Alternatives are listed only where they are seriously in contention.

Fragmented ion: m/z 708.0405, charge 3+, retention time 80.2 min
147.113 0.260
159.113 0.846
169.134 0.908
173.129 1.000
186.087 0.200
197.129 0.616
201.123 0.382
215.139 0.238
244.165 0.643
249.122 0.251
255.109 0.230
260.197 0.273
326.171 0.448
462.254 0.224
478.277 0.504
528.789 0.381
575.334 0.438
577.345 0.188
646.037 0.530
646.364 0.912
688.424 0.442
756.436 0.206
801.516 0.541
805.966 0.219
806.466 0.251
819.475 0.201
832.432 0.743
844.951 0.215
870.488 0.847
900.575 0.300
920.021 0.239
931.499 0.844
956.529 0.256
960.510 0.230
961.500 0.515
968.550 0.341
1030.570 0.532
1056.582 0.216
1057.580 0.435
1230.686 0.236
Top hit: SIDEQDRNTYVILLSDLK, 90%
Chemical formula: C92H152N24O33
Calculated mass: 2121.0954 Da
Intensity explained: 25%
Bond coverage: 8 of 17
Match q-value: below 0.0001
Precursor neutral mass: 2121.100 Da
Identified fragments:
- y1, 147.113
- a2, 173.129
- b2, 201.123
- y2, 260.197
- y4, 462.254
- y5, 575.334
- y6, 688.424
- y7, 801.516
- y8, 900.575
- y16++, 961.500

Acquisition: This sample is of Nasonia vitripennis origin. Protease used: trypsin. Analysis was carried out on Q Exactive HF.